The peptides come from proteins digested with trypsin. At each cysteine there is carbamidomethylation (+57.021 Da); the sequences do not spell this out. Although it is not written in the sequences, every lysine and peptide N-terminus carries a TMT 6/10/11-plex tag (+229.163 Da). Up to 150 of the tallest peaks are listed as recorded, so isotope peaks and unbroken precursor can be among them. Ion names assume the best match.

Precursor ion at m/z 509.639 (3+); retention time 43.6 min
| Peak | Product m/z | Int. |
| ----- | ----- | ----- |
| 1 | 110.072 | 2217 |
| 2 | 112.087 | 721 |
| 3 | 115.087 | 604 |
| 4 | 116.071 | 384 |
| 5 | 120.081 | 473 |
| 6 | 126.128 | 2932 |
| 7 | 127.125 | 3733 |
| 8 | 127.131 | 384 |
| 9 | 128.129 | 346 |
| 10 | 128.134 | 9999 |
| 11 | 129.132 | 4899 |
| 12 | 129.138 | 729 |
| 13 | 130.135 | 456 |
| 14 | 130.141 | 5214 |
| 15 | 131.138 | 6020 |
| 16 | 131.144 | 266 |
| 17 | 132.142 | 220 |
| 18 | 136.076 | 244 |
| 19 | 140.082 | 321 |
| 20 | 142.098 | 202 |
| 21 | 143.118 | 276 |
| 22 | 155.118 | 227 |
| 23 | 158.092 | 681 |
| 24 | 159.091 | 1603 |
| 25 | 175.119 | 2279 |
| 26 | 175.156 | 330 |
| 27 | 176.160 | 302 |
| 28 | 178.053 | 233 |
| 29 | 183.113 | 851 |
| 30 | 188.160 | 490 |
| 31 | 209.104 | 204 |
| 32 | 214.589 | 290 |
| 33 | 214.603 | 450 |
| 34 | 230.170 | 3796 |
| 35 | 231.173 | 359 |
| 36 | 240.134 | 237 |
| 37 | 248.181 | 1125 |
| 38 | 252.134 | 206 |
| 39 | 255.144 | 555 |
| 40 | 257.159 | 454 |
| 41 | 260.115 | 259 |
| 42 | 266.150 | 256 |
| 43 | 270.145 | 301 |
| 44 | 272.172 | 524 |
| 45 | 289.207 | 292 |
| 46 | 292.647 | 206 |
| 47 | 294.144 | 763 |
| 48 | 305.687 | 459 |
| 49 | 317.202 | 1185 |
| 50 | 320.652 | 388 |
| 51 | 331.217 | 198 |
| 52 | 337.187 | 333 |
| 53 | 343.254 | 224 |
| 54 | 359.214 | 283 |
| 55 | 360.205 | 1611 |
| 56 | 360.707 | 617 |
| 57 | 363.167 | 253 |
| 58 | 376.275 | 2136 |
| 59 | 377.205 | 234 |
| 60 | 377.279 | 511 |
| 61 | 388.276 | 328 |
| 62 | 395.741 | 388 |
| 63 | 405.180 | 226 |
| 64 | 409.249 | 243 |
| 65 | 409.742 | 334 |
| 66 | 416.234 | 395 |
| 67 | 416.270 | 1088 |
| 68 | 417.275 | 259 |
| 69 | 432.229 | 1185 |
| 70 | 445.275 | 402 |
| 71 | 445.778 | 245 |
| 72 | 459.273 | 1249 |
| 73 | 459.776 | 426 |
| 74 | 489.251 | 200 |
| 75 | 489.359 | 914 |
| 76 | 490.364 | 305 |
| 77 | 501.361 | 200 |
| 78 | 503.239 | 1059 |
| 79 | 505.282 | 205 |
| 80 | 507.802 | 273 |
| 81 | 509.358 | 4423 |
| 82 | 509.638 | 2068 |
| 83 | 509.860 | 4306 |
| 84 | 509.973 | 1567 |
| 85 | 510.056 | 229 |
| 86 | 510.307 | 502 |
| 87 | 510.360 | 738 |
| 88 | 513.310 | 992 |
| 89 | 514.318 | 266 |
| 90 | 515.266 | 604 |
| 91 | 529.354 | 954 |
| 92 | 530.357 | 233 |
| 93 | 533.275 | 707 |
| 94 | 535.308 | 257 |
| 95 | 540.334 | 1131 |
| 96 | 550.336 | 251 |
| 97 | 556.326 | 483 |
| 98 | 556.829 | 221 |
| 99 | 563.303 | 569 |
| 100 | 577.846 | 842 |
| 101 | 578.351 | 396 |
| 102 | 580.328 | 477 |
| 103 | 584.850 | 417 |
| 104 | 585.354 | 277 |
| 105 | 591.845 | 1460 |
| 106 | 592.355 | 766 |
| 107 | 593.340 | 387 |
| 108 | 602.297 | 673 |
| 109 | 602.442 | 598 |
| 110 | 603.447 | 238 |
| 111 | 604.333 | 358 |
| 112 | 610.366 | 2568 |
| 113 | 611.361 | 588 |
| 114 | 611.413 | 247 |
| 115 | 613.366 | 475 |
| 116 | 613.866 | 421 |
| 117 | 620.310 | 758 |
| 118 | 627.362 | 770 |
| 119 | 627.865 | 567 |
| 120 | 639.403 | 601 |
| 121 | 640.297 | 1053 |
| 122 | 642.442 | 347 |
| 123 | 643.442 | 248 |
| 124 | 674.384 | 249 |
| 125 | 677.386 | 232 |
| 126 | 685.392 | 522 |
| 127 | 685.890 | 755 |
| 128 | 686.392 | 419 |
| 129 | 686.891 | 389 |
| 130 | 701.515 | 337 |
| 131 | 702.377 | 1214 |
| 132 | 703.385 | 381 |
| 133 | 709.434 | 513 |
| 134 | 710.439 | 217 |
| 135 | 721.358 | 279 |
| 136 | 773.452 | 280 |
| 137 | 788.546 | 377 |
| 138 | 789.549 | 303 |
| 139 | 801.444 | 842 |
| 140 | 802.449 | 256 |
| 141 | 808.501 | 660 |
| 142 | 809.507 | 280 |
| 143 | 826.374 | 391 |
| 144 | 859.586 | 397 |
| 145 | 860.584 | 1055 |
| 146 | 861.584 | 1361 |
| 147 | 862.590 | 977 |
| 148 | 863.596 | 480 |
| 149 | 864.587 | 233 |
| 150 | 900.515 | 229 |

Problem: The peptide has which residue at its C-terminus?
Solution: R, that is, arginine.

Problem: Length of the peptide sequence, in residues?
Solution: Residue count: 12.

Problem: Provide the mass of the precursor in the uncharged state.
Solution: 1525.895 Da = 3 × (m/z − 1.00728).

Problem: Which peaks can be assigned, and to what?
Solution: 175.119 y1 +R, 513.310 y5, 257.159 y5++, 610.366 y6 +P, 305.687 y6++, 709.434 y7 +V, 808.501 y8 +V, 584.850 y11++ +GFR, 359.214 b1 +E, 416.234 b2 +G, 563.303 b3 +F, 360.205 b4++ +R, 409.742 b5++ +V, 459.273 b6++ +V, 507.802 b7++ +P, 556.326 b8++ +P, 591.845 b9++ +A, 627.362 b10++ +A, 158.092 y1-NH3, 593.340 y6-NH3, 702.377 b4-NH3, 801.444 b5-NH3, 900.515 b6-NH3, 331.217 a1, 535.308 a3, 509.638 p+++, 240.134 int PAA, 266.150 int PPA, 337.187 int PPAA, 112.087 imm R-NH3, 120.081 imm F, 230.170 tag ion, 126.128 tag reporter, 127.125 tag reporter, 127.131 tag reporter, 128.129 tag reporter, 128.134 tag reporter, 129.132 tag reporter, 129.138 tag reporter, 130.135 tag reporter, 130.141 tag reporter, 131.138 tag reporter, 131.144 tag reporter, 132.142 tag reporter isotope, 231.173 tag ion isotope, 360.707 b4++ isotope, 459.776 b6++ isotope, 509.973 p+++ isotope, 510.307 p+++ 2nd isotope, 514.318 y5 isotope, 556.829 b8++ isotope, 585.354 y11++ isotope, 627.865 b10++ isotope, 703.385 b4-NH3 isotope, 710.439 y7 isotope, 802.449 b5-NH3 isotope, 809.507 y8 isotope

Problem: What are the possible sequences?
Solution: EGFRVVPPAAVR 99%
Another precursor seems to contribute: M(ox)LNVWHACPR/3 at m/z 510.26, with 272.172 y2, 503.239 y4, 604.333 b3, 640.297 y5, 826.374 y6